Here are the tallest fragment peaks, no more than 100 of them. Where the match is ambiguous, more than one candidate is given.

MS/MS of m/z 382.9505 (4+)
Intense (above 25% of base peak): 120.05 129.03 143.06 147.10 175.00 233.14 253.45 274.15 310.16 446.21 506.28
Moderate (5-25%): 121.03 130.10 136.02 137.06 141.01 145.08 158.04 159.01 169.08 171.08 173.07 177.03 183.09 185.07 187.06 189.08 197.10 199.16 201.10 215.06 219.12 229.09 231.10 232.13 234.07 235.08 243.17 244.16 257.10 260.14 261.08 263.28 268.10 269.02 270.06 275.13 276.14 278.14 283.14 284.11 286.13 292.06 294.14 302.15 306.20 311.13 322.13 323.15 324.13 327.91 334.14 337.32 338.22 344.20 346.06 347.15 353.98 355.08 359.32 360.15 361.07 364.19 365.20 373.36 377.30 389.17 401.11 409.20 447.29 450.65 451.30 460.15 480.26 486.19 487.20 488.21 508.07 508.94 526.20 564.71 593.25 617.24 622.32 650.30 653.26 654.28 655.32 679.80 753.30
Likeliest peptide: VADDLDFVKHDVR (prob. 0.99)
Molecular formula: C67H105N19O22 | Theoretical neutral mass: 1527.7682 Da | Precursor error: +3.1 ppm | Backbone bonds with an ion: 10 of 12 | Protein match: EF-hand domain-containing protein (A0A913XQG4) | Measured neutral mass: 1527.773 Da
Matched peaks: Imm-F 120.05, y2+ 274.15, y1+ 175.00, a2+ 143.06, y5+ 654.28, y4+ 526.20, y7++ 450.65, y3+ 389.17, y6++ 377.30, y5+ isotope 655.32, b2+ 171.08, y6+ 753.30, y2-NH3+ 257.10, y9++ 564.71, b3+ 286.13, b4+ 401.11, y11++ 679.80, b3-H2O+ 268.10, y10++ 622.32, y1-NH3+ 158.04

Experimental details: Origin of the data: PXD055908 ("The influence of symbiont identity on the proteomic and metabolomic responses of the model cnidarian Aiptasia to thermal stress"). The sample was obtained from Exaiptasia diaphana. Experimental condition: material: host tissue fraction (symbionts removed). The peptides come from proteins digested with trypsin. Fragmentation: HCD; instrument: Orbitrap Fusion Lumos. The fragment scans are low resolution (about ±0.5 m/z).